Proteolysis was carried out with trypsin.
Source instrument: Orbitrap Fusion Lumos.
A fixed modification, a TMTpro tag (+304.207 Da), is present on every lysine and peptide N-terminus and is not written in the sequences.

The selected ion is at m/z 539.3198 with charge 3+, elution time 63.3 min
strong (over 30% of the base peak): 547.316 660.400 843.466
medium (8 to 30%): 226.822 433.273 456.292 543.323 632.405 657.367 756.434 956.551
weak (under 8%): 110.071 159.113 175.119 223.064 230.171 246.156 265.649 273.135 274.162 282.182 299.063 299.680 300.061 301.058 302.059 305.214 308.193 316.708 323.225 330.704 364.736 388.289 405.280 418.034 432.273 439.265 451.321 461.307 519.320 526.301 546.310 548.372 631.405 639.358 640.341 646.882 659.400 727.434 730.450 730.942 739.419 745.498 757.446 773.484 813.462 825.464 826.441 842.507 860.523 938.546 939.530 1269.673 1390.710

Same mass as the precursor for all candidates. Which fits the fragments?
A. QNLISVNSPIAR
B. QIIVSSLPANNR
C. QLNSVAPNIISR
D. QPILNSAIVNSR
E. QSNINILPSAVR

Answer: A

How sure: 99%
Ions assigned: y1+ 175.119, y2+ 246.156, y4+ 456.292, y5+ 543.323, y6+ 657.367, y7+ 756.434, y8+ 843.466, y9+ 956.551, b1+ 433.273, b2+ 547.316, b3+ 660.400, b4+ 773.484, b5+ 860.523, y4-NH3+ 439.265, y5-NH3+ 526.301, y6-H2O+ 639.358, y6-NH3+ 640.341, y8-H2O+ 825.464, y8-NH3+ 826.441, y9-H2O+ 938.546, y9-NH3+ 939.530, b5-H2O+ 842.507, a1+ 405.280, a2+ 519.320, a3+ 632.405, PIA internal 282.182, whole tag 305.214